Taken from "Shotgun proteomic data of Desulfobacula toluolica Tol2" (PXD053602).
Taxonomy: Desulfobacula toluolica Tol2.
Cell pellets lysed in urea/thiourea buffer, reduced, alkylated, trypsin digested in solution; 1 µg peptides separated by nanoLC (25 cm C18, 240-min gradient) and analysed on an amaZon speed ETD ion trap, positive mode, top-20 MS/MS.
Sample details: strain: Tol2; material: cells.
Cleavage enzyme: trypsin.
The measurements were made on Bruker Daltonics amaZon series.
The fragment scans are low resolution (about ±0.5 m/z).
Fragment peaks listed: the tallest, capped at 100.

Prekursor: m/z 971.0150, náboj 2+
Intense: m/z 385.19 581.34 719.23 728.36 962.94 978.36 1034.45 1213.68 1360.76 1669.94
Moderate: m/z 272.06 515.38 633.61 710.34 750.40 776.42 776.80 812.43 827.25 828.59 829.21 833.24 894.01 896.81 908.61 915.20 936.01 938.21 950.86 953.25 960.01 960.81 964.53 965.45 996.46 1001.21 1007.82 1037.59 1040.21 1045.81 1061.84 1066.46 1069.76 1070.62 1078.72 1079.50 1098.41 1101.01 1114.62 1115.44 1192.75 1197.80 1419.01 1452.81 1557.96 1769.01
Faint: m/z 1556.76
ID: IYLDMINNHVFPVIPR
Confidence in the match: near certain
Mods: none
Chemical formula: C91H141N23O22S
Calculated monoisotopic mass: 1940.0342 Da
Precursor mass error: -9.7 ppm
Intensity explained: 65%
Bonds covered: 11 of 15
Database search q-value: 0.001
Source protein: Pal: predicted phenylalanine ammonia-lyase (pal, K0N7R8)
Neutral mass: 1940.015 Da
Order not shown by the fragments: I1-Y2, M5-I6, P12-V13, P15-R16
Peaks accounted for: 272.06 is y(2), 385.19 is y(3), 581.34 is y(5), 719.23 is y(12)(2+), 728.36 is y(6), 776.42 is y(13)(2+), 833.24 is y(14)(2+), 962.94 is parent-NH3(2+), 964.53 is y(8), 1078.72 is y(9), 1114.62 is b(9), 1192.75 is y(10), 1213.68 is b(10), 1360.76 is b(11), 1556.76 is b(13), 1669.94 is b(14)